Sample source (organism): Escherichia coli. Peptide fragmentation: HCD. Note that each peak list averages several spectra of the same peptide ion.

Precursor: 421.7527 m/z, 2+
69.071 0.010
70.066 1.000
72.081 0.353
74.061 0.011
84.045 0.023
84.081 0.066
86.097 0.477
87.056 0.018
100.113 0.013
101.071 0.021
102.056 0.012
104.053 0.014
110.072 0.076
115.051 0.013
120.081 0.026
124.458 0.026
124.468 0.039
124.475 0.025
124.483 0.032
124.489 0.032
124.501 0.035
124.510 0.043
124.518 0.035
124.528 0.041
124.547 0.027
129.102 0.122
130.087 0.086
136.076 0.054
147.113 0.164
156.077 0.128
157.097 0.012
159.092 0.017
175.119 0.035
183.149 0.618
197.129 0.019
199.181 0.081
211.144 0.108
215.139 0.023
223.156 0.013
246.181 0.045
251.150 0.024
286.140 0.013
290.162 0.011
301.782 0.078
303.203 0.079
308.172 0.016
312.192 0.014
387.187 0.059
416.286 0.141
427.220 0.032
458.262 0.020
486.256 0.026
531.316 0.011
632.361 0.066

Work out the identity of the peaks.
ion	m/z
y1	147.113
y2	246.181
y3	303.203
y4	416.286
y5	531.316
y6	632.361
b2	211.144
b3	312.192
b4	427.220
y1-H2O	129.102
y1-NH3	130.087
y6-NH3 2+	308.172
a2	183.149
internal GV	157.097
internal IT-H2O	197.129
internal IT	215.139
internal DLG	286.140
internal TDLG	387.187
imm P	70.066
imm V	72.081
imm T	74.061
imm K-NH3	84.081
imm L/I	86.097

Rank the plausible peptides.
PITDLGVK (99%)

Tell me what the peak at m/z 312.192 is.
The annotation at m/z 312.192 is b3, which stands for the first 3 residues (PIT), charge 1+.

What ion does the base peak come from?
The peak at m/z 70.066 is imm P: the immonium ion of proline.